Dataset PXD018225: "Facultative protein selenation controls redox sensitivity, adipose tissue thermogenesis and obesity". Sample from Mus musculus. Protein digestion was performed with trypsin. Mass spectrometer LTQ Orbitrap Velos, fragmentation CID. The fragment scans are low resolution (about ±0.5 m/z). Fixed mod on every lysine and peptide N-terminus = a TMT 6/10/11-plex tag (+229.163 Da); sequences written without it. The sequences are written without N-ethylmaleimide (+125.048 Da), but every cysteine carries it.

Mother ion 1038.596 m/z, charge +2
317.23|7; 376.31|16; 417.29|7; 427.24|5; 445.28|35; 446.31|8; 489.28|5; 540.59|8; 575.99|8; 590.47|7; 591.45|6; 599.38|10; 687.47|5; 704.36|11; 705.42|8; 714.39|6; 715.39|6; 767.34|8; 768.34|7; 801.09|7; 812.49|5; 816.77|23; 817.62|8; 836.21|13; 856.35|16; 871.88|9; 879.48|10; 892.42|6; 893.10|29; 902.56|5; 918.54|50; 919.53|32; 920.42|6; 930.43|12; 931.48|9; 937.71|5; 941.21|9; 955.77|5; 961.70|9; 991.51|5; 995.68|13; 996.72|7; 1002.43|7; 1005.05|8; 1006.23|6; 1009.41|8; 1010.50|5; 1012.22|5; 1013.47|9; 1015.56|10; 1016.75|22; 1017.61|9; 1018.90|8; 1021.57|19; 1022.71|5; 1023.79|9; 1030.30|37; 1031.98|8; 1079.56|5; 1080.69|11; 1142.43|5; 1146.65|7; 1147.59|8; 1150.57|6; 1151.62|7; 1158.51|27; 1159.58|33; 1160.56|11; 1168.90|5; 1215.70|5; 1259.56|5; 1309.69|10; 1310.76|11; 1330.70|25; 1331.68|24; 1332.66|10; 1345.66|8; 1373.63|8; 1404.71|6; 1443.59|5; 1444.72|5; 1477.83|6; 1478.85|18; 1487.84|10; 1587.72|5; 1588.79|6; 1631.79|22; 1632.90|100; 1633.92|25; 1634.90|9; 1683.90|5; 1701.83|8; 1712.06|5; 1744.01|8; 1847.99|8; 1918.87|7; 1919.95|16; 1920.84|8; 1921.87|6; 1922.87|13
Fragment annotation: 376.31 y1 +K, 489.28 y2 +L, 590.47 y3 +T, 704.36 y4 +N, 918.54 y6 +TL, 1146.65 y8 +LD, 1309.69 y9 +Y, 1477.83 y11 +PA, 1631.79 y13 +PG, 317.23 b1 +S, 445.28 b2 +Q, 599.38 b4 +PG, 767.34 b6 +PA, 930.43 b7 +Y, 1158.51 b9 +LD, 1259.56 b10 +T, 1587.72 b13 +LNT, 687.47 y4-NH3, 427.24 b2-H2O, 1683.90 b14-NH3, 417.29 a2, 1015.56 y7-H2O or a8, 446.31 b2 iso1, 919.53 y6 iso1, 1588.79 b13 iso1
Assignment: SQPGPAYLDTLNTLK, near certain
Modifications: only the fixed ones; Chemical formula: C88[13C]8H156N20[15N]2O28; Cleavages seen: 11 of 14; Species: Mus musculus; Residues the ladder does not order: P3-G4, P5-A6, L8-D9